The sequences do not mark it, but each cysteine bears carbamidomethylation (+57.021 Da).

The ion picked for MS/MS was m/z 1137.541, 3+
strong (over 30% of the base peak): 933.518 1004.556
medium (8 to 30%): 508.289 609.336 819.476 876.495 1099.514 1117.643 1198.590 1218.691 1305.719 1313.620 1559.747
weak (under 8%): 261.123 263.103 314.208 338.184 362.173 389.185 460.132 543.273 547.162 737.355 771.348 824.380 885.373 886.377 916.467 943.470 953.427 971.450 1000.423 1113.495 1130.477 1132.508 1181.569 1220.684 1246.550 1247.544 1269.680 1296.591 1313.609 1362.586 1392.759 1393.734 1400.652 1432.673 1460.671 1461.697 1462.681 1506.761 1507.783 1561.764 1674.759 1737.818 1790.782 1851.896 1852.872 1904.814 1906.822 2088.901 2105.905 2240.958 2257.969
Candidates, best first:
* SILNN(+0.98)GHSFQVDFVDDDNSSTLAGGPITGIYR [85%]
* SILN(+0.98)NGHSFQVDFVDDDNSSTLAGGPITGIYR [10%]
The fragments leave the site open.
Modifications: deamidation on N5; Chemical formula: C148H224N40O53; Protein: Carbonic anhydrase (cahz, Q92051); Protein's organism: Danio rerio; Order taken from the database: S1-L3, N4-N5, G6-H7, P26-I27, G29-I30, Y31-R32
Assignments for the leading candidate: y9 at 933.518; y10 at 1004.556; y8 at 876.495; y11 at 1117.643; y7 at 819.476; y12 at 1218.691; y13 at 1305.719; b11 at 1198.590; b14 at 1559.747; y5 at 609.336; y4 at 508.289; b10 at 1099.514; y2 at 338.184; b19 at 2105.905; y14 at 1392.759; b13 at 1460.671; b19-NH3 at 2088.901; b15 at 1674.759; b12 at 1313.609; b9 at 971.450; y18 at 1851.896; b7 at 737.355; b17 at 1904.814; int. VDF at 362.173; int. DF at 263.103; b25²⁺ at 1296.591; b3 at 314.208; int. DDDN at 460.132; b8 at 824.380; a9 at 943.470; b11-NH3 at 1181.569; b5 at 543.273

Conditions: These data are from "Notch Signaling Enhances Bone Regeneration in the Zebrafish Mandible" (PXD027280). The sample material stems from Danio rerio. Digestion of the proteins employed trypsin. Acquisition was done on Q Exactive HF. Where isotope peaks gave a fragment's charge, it was converted to its singly charged m/z.